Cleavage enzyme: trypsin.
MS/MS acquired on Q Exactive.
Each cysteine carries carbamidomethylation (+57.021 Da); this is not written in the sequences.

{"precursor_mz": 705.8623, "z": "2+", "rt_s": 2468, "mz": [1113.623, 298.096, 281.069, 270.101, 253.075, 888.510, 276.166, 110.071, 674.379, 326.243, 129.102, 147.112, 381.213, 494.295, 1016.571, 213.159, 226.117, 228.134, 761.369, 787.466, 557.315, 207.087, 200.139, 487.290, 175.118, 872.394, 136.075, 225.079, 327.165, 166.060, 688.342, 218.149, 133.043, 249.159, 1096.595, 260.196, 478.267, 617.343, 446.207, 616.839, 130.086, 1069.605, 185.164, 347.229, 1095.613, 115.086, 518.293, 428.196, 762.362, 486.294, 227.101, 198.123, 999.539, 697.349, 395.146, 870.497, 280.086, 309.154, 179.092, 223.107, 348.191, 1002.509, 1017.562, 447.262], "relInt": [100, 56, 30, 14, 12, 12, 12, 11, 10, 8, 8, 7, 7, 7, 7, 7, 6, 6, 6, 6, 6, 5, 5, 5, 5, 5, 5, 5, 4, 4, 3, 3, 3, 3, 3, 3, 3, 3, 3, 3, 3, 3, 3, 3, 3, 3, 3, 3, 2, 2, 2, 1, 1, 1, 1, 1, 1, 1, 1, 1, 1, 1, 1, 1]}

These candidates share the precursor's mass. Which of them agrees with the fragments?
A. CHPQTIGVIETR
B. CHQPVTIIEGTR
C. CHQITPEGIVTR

Best fit: A
The b and y ion matches total 11 for A, 6 for B and 6 for C.

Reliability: 99%
What each peak is:
110.071,imm(H)
133.043,a1
175.118,y1
185.164,int(VI-CO)
198.123,int(PQ-CO)
213.159,int(VI)
226.117,int(PQ)
270.101,a2
276.166,y2
280.086,b2-H2O
298.096,b2
309.154,int(PQT-H2O)
327.165,int(PQT)
395.146,b3
518.293,y4
557.315,y10++
616.839,y11-H2O++
617.343,y11-H2O++ M+1
674.379,y6
697.349,prec-NH3++
787.466,y7
870.497,y8-H2O
888.510,y8
999.539,y9-NH3
1016.571,y9
1095.613,y10-H2O
1096.595,y10-NH3
1113.623,y10